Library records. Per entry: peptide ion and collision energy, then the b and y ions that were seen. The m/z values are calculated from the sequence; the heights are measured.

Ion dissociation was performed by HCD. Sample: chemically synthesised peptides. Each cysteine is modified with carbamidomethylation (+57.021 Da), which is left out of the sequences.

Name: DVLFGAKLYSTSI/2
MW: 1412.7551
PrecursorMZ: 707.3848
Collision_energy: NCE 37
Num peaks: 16
132.10 22 y1
215.10 100 b2
219.13 48 y2
320.18 4 y3
328.19 32 b3
475.26 4 b4
532.28 5 b5
570.28 1 y5
603.31 8 b6
731.41 2 b7
811.46 5 y7
844.49 9 b8
882.49 2 y8
939.51 8 y9
1007.56 2 b9
1086.58 5 y10

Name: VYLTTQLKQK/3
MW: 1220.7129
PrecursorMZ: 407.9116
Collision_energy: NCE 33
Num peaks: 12
147.11 71 y1
263.14 43 b2
275.17 50 y2
373.23 43 y6++
403.27 71 y3
423.76 64 y7++
480.30 36 y8++
516.35 71 y4
644.41 43 y5
745.46 86 y6
846.50 100 y7
959.59 7 y8

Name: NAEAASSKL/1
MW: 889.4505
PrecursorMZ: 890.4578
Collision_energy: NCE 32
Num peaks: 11
186.09 85 b2
260.20 54 y2
315.13 85 b3
347.23 43 y3
386.17 100 b4
434.26 92 y4
457.20 80 b5
505.30 67 y5
544.24 21 b6
576.34 65 y6
705.38 23 y7

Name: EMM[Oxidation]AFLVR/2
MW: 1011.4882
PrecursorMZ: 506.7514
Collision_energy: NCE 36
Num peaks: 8
175.12 47 y1
261.09 7 b2
274.19 29 y2
387.27 68 y3
408.13 3 b3
534.34 70 y4
605.38 100 y5
752.41 18 y6